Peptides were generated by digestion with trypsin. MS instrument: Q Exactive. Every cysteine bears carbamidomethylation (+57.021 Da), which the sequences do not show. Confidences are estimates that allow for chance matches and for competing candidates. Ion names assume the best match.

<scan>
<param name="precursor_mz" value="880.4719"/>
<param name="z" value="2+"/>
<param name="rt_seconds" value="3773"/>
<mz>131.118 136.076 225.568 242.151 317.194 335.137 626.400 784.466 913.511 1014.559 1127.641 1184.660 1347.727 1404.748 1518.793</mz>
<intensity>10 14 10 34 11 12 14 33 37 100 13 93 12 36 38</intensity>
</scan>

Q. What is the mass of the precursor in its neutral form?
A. Subtract 1.00728 from the m/z and multiply the result by 2: 1758.929 Da.

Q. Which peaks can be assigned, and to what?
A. Y immonium 136.076, b2 242.151, y3 317.194, int NGY 335.137, y6 626.400, y8 784.466, y9 913.511, y10 1014.559, y11 1127.641, y12 1184.660, y13 1347.727, y14 1404.748, y15 1518.793

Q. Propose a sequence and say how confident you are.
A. {"IQNGYGLTESAPVIAAR": "99%"}

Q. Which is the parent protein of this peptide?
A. AMP-dependent synthetase/ligase domain-containing protein (LOC101249020, A0A3Q7IA67), residues 478 to 494.

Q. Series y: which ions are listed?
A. y3, y6, y8, y9, y10, y11, y12, y13, y14 and y15.

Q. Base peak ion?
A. m/z 1014.559 is labelled y10, which refers to the last 10 residues (TESAPVIAAR), charge 1+.

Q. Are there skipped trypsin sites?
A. No missed cleavages.